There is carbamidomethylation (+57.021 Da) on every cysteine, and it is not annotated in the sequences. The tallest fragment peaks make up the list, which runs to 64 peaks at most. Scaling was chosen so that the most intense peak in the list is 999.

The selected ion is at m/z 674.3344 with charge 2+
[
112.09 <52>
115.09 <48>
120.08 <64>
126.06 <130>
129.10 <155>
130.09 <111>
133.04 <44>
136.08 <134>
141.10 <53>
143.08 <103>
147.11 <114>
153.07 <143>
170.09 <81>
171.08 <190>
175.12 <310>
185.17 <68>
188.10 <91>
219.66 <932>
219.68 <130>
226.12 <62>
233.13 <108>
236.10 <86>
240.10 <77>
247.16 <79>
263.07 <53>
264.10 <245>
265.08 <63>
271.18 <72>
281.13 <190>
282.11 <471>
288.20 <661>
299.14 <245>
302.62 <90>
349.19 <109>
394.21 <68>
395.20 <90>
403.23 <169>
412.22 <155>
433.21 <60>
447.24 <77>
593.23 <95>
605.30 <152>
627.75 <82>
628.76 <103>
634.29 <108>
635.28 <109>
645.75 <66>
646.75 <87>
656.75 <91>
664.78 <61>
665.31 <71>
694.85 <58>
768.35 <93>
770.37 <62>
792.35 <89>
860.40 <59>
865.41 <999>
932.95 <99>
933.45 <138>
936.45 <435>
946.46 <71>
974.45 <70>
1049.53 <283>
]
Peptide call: (ac)-QQLAPYSDDLR
Chance of being right: 0.75
Observed mass: 1346.654 Da
Ions assigned: 175.12 -> y1 | 288.20 -> y2 | 403.23 -> y3 | 605.30 -> y5 | 768.35 -> y6 | 865.41 -> y7 | 433.21 -> y7++ | 936.45 -> y8 | 1049.53 -> y9 | 171.08 -> b1 | 299.14 -> b2 | 412.22 -> b3 | 271.18 -> y2-NH3 | 281.13 -> b2-H2O | 282.11 -> b2-NH3 | 394.21 -> b3-H2O | 395.20 -> b3-NH3 | 143.08 -> a1 | 112.09 -> immonium R-NH3 | 136.08 -> immonium Y

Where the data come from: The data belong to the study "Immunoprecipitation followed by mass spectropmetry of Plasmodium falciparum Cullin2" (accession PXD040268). Sample: Plasmodium falciparum 3D7. Experimental condition: material: asexual blood-stage parasites (saponin-isolated); extract: anti-HA immunoprecipitate. enzyme=trypsin. Setup: Q Exactive HF, HCD.